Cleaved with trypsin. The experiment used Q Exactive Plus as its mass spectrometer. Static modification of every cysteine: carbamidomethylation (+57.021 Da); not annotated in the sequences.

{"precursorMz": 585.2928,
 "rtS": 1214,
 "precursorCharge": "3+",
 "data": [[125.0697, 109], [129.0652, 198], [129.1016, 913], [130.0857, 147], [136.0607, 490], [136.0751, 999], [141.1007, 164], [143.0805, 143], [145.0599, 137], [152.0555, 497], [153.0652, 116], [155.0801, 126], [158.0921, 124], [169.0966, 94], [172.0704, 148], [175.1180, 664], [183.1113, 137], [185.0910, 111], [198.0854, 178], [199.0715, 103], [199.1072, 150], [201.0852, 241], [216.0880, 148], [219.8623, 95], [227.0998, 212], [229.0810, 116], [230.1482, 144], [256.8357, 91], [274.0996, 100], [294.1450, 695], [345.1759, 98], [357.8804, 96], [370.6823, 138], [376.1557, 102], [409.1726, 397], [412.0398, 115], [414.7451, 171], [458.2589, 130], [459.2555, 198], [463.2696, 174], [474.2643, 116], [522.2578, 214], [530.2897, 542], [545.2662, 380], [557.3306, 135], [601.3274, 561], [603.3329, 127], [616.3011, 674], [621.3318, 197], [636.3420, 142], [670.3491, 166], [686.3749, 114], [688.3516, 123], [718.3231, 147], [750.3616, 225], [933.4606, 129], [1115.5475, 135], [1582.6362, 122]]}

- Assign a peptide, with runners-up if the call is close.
  1. KASTAAASTSGAEVLDM(ox)K: 99%

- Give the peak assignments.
  y1-H2O+ 129.1016; y1-NH3+ 130.0857; b2-NH3+ 183.1113; y2-CH4SO+ 230.1482; y2+ 294.1450; y3-CH4SO+ 345.1759; y3+ 409.1726; y4-CH4SO+ 458.2589; b5+ 459.2555; y4+ 522.2578; b6+ 530.2897; b7+ 601.3274; y5+ 621.3318; b8-H2O+ 670.3491; b8+ 688.3516; y6+ 750.3616; b11+ 933.4606; b13-H2O+ 1115.5475

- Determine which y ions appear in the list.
  y2, y3, y4, y5 and y6.

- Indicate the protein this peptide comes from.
  Uncharacterized protein (PHATRDRAFT_31811, B7FPE7), residues 183 to 200.